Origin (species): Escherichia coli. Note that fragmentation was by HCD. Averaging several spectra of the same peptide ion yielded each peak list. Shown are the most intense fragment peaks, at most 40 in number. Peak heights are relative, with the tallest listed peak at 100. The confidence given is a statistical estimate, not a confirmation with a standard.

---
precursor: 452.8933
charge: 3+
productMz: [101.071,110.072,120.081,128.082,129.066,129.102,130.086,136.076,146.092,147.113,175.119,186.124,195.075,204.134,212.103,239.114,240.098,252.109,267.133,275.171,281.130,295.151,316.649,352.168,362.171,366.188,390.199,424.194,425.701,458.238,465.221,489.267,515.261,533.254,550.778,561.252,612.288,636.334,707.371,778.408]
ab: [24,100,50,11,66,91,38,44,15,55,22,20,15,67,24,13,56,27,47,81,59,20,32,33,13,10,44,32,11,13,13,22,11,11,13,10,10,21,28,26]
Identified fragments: {"101.07": "a1", "110.07": "imm(H)", "120.08": "imm(F)", "129.07": "int. AG", "129.10": "y1-H2O", "130.09": "y1-NH3", "147.11": "y1", "186.12": "y2-H2O", "204.13": "y2", "239.11": "b2-H2O", "240.10": "b2-NH3", "252.11": "int. GGH", "275.17": "y3", "281.13": "b6-H2O++", "316.65": "b7-H2O++", "352.17": "b8-H2O++", "362.17": "int. FVD", "390.20": "y4", "424.19": "b5-H2O", "425.70": "b9-H2O++", "458.24": "y9++", "489.27": "y5", "515.26": "y11++", "550.78": "y12++", "561.25": "b6-H2O", "636.33": "y6", "707.37": "y7", "778.41": "y8"}
Top hit: QQAGGHAAFVDAGK
Estimated confidence: 99%
Lower-ranked matches: none in contention
Modified residues: none | Chemical formula: C58H89N19O19 | Calculated monoisotopic mass: 1355.6582 Da | Backbone bonds with an ion: 11 of 13 | From protein: Tryptophanase (tnaA, P0A853) | Order not shown by the fragments: none